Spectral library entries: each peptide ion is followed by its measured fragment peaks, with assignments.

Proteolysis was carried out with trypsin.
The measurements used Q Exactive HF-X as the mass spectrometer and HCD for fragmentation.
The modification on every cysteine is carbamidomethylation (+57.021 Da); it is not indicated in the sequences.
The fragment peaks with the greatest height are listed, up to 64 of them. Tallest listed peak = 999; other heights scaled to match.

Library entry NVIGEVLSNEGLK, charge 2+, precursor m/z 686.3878
115.023	32	?
120.083	35	?
123.990	26	?
127.088	32	?
129.104	55	y1-H2O
132.104	50	?
141.104	51	?
147.115	40	y1
160.045	178	?
169.099	70	?
171.115	38	IG internal
178.056	73	?
185.167	25	?
186.126	792	a2
206.088	33	?
210.028	999	?
212.024	308	?
214.121	671	b2
217.085	31	?
228.109	49	?
228.141	76	?
240.137	27	?
244.169	30	?
274.115	47	?
274.147	251	?
276.158	30	?
286.143	33	GEV internal
300.159	68	IGE internal
303.120	114	?
312.160	87	?
317.222	48	y3
327.207	149	b3
330.171	43	?
365.125	116	?
367.118	83	?
399.229	42	VIGE internal
446.266	33	y4
468.174	28	?
469.164	25	?
474.212	47	?
475.215	67	?
476.212	30	?
486.188	29	?
513.271	31	b5
555.155	58	?
556.150	44	?
560.312	51	y5
623.221	29	?
640.245	117	?
641.240	82	?
647.344	164	y6
668.237	31	?
669.227	57	?
670.190	33	?
760.430	176	y7
854.511	38	?
859.499	116	y8
872.556	26	?
928.575	39	?
929.575	85	?
988.545	58	y9
1042.662	47	?
1045.566	402	y10
1158.651	244	y11
Assignment confidence: confident